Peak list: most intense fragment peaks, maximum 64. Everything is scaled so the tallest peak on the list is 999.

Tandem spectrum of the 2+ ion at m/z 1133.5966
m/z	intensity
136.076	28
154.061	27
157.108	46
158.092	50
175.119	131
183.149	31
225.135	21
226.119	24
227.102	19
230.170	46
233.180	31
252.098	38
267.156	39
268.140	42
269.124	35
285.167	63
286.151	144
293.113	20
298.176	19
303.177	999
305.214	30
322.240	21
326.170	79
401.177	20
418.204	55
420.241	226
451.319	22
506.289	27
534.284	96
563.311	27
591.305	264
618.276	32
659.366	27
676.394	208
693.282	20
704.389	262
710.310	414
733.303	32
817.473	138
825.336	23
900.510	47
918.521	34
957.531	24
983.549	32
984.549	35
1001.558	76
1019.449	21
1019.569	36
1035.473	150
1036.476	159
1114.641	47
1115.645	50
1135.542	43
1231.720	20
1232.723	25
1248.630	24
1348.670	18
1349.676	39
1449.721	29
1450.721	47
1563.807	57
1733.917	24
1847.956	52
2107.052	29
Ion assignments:
m/z 136.076: immonium Y
m/z 157.108: y(1)-H2O
m/z 158.092: y(1)-NH3
m/z 175.119: y(1)
m/z 285.167: y(2)-H2O
m/z 286.151: y(2)-NH3
m/z 293.113: int YE
m/z 303.177: y(2)
m/z 305.214: tag ion
m/z 326.170: int PLD
m/z 401.177: y(3)-NH3
m/z 418.204: y(3)
m/z 420.241: b(1)
m/z 506.289: a(2)
m/z 534.284: b(2)
m/z 563.311: a(3)
m/z 591.305: b(3)
m/z 618.276: int PLDYE
m/z 676.394: a(4)
m/z 693.282: y(5)-NH3
m/z 704.389: b(4)
m/z 710.310: y(5)
m/z 733.303: int PLDYED
m/z 817.473: b(5)
m/z 825.336: y(6)
m/z 900.510: b(6)-H2O
m/z 918.521: b(6)
m/z 1001.558: b(7)-H2O
m/z 1019.569: b(7)
m/z 1035.473: y(8)
m/z 1036.476: y(8) M+1
m/z 1114.641: b(8)-H2O
m/z 1115.645: b(8)-H2O M+1
m/z 1231.720: b(9)
m/z 1232.723: b(9) M+1
m/z 1348.670: y(11)
m/z 1449.721: y(12)
m/z 1450.721: y(12) M+1
Candidate: [TMTpro]-DNGILTTLVPLDYEDQR (99%)
Molecular formula: C93[13C]7H161N23[15N]2O34 | Mass error: -1.2 ppm | Bond coverage: 13 of 16 | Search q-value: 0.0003 | Source protein: Protocadherin gamma-C3 (Pcdhgc3, I6LBX8) | Residues: 515-531 | Species: Rattus norvegicus | Neutral mass: 2265.179 Da

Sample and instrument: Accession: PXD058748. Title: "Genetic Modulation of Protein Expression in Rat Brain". Sample species: Rattus norvegicus. Sample conditions: material: whole brain. Proteins were digested with trypsin. Data were collected with HCD fragmentation on Orbitrap Fusion.